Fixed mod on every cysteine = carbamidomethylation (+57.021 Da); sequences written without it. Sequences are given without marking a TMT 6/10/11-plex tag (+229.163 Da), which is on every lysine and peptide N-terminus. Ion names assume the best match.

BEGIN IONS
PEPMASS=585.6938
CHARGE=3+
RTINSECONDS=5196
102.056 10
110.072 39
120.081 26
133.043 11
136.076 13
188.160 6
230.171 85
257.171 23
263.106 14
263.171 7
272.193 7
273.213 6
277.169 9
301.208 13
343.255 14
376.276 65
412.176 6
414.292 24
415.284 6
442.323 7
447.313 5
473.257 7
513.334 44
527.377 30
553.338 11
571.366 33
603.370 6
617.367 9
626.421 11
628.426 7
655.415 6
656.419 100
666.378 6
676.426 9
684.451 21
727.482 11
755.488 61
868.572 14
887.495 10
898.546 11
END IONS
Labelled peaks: y1 (376.276), y2 (513.334), y2++ (257.171), y3 (626.421), y5 (887.495), b1 (301.208), b2 (414.292), b3 (527.377), b4 (656.419), b5 (755.488), b6 (868.572), a1 (273.213), a4 (628.426), immonium E (102.056), immonium H (110.072), immonium C(cam) (133.043), tag ion (230.171)
Sequences that fit:
- ALLEVICTLHK | 99%
Modifications: only the fixed ones
Chemical formula: C74[13C]8H141N17[15N]2O20S
Explained intensity: 69%
Bonds covered: 9 of 10
From protein: Phosphorylase b kinase gamma catalytic chain, skeletal muscle/heart isoform (Phkg1, P07934)

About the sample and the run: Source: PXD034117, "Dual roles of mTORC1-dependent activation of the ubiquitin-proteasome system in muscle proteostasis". Sampled organism(s): Mus musculus. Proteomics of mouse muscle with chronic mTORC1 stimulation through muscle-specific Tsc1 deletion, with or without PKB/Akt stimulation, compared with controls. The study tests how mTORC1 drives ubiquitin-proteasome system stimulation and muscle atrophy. Experimental condition: material: skeletal muscle. Proteolysis: trypsin. Instrument used: Q Exactive HF.